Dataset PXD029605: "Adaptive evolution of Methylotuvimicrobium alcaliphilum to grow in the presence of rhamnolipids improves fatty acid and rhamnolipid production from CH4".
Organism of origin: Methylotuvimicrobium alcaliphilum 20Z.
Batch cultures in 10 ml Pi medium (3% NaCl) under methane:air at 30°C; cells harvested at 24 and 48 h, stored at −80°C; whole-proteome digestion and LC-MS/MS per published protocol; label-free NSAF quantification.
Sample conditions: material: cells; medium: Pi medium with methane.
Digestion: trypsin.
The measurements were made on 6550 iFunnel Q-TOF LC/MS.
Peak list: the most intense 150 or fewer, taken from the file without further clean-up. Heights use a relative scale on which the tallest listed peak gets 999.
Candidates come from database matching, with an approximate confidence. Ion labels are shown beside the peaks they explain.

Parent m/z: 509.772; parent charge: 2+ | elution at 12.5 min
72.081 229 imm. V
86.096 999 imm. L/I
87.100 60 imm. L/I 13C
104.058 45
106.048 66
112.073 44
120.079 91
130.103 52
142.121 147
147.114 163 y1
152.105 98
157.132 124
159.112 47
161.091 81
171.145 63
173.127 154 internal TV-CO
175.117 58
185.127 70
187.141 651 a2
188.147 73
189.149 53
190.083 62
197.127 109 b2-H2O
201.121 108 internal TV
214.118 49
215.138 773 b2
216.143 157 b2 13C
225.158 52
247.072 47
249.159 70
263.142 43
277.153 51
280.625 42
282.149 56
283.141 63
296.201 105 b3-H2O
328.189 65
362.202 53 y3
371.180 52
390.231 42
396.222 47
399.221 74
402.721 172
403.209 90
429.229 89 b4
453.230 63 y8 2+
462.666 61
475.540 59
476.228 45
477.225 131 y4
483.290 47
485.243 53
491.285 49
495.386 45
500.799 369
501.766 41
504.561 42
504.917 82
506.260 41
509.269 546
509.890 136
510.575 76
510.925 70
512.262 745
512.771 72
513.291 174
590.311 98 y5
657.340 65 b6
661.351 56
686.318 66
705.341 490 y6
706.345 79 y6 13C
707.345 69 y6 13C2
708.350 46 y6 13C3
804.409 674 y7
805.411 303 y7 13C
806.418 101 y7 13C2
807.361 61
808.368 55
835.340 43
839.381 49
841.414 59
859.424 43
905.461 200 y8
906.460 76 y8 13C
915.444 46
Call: LTVDLDSQK
Posterior probability: 99%
Next best: none found
Modifications: none
Elemental formula: C43H75N11O17
Theoretical neutral mass: 1017.5342 Da
Explained intensity: 53%
Bonds covered: 7 of 8
From protein: 3-isopropylmalate dehydratase small subunit (leuD, G4SVV5)
Protein positions: 148-156
Organism: Methylotuvimicrobium alcaliphilum
Stretches of unproven order: S7-Q8